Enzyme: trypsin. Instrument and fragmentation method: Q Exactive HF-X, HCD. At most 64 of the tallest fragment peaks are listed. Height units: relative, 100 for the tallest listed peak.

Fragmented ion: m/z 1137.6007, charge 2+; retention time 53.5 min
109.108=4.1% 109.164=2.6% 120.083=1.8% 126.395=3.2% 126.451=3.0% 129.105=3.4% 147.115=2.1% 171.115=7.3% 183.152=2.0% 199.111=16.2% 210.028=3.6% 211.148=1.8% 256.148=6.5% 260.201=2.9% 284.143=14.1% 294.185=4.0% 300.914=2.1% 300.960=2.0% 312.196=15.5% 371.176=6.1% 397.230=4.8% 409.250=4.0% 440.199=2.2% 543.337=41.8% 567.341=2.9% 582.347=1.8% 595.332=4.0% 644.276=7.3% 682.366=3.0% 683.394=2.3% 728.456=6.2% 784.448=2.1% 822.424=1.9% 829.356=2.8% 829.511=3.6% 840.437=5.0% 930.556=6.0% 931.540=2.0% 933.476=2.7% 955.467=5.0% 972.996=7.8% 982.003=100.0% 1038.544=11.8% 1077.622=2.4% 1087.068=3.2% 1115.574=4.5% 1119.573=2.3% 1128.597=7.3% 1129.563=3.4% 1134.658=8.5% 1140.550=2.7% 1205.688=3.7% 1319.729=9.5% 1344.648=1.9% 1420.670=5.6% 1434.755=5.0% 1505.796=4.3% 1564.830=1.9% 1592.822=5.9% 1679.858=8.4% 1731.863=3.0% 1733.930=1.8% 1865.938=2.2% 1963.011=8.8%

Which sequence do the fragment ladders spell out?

Precursor (2+) at m/z 1137.6007: neutral mass 2273.187 Da.

The y-ion series, read from the C-terminus, with a start of 19.018 (water plus a proton):
y1 147.115: +128.097 = K
y2 260.201: +113.086 = L/I
y4 543.337: +283.136 = perhaps P + W (order unknown)
y6 728.456: +185.119 = perhaps G + K (order unknown)
y7 829.511: +101.055 = T
y8 930.556: +101.045 = T
y9 1077.622: +147.066 = F
y 1205.688: +128.066 = perhaps Q, or A + G (order unknown)
y 1319.729: +114.041 = N
y 1434.755: +115.026 = D
y 1505.796: +71.041 = A
y 1592.822: +87.026 = S
y 1679.858: +87.036 = S
y 1865.938: +186.080 = W
y 1963.011: +97.073 = P
Taking the last y ion from MH+ leaves 311.18 = a gap, left open

From the N-terminus, the b series, with one proton (1.007) as its origin:
b2 199.111: +198.104 = perhaps P + T (order unknown)
b3 312.196: +113.085 = L/I
b4 409.250: +97.054 = P
b5 595.332: +186.082 = W
b6 682.366: +87.034 = S
b8 840.437: +158.071 = perhaps A + S, or G + T (order unknown)
b9 955.467: +115.030 = D
b11 1140.550: +185.083 = perhaps A + N, or G + Q (order unknown)
b13 1344.648: +204.098 = perhaps F + G (order unknown)
b 1731.863: +387.215 = a gap, left open

From b 1140.550, y 1205.688 and the neutral mass: 71.04 = A
From b 1140.550, y 1077.622 and the neutral mass: 57.03 = G

Putting the steps together: [198.104]LPWSSADNAGFTT[185.119][283.136]LK. This is not a full sequence. Mass does not tell L from I, so L stands for either.

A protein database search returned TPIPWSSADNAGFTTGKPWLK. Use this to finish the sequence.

198.104 Da is TP, whose residues add up to 198.100.
185.119 Da is GK, whose residues add up to 185.116.
283.136 Da is PW, whose residues add up to 283.132.
Calculated mass 2273.148 Da; observed 2273.187 Da.

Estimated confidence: confident
Explained peaks: 982.003 y18++, 543.337 y4, 199.111 b2, 312.196 b3, 284.143 internal-PW, 1038.544 y19++, 1319.729 y12, 1963.011 y18, 1679.858 y16, 972.996 y18-H2O++, 171.115 a2, 644.276 internal-PWSSAD, 1128.597 precursor-H2O++, 256.148 internal-PW-CO, 728.456 y6, 371.176 internal-PWS, 930.556 y8, 1592.822 y15, 1434.755 y13, 955.467 b9, 840.437 b8, 397.230 internal-IPW, 1505.796 y14, 294.185 b3-H2O, 409.250 b4, 595.332 b5, 1205.688 y11, 829.511 y7, 129.105 y1-H2O, 1087.068 y20++, 682.366 b6, 1731.863 b17, 260.201 y2, 567.341 a5, 933.476 y17++, 1140.550 b11, 1077.622 y9, 1865.938 y17, 147.115 y1, 183.152 internal-PI-CO, 1344.648 b13, 822.424 b8-H2O, 120.083 imm(F), 211.148 internal-PI